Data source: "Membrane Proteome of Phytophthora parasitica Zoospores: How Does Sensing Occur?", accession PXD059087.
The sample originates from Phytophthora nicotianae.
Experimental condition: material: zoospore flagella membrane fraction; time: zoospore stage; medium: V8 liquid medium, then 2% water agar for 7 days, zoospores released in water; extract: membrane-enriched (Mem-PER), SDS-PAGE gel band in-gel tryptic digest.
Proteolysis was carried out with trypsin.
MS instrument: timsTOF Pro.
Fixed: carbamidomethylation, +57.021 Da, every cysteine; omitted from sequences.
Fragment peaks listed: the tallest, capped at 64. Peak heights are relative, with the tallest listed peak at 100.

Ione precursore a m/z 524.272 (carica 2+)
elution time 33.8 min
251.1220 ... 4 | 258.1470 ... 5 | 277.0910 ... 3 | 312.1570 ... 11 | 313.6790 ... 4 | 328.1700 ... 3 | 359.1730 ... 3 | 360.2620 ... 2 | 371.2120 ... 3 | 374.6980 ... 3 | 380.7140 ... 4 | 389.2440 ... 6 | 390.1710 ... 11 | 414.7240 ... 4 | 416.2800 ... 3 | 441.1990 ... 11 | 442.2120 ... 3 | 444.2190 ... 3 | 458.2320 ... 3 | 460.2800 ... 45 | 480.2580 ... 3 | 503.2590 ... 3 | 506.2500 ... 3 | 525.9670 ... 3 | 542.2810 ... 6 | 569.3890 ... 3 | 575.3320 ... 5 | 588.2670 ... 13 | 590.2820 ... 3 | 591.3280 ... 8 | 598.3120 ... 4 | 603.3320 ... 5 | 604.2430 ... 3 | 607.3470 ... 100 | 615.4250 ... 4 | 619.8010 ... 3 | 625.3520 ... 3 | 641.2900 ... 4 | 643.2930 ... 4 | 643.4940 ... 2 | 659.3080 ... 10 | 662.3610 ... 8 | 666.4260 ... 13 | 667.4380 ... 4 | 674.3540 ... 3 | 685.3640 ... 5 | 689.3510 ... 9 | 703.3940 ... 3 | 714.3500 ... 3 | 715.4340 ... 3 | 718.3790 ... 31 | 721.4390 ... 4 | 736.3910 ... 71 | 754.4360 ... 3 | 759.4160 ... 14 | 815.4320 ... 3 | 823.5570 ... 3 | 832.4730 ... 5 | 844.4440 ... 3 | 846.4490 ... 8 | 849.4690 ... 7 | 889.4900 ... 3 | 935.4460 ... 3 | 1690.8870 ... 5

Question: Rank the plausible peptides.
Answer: (pyro)-QSLEFALEK (firm)

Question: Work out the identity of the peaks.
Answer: 607.3470 y5 | 736.3910 y6 | 460.2800 y4 | 718.3790 y6-H2O | 588.2670 b5 | 441.1990 b4 | 312.1570 b3 | 659.3080 b6 | 849.4690 y7 | 389.2440 y3 | 258.1470 y2-H2O | 641.2900 b6-H2O

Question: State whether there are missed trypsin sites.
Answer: None.

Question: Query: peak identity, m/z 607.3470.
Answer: The signal at m/z 607.3470 is annotated y5: the last 5 residues (FALEK), charge 1+.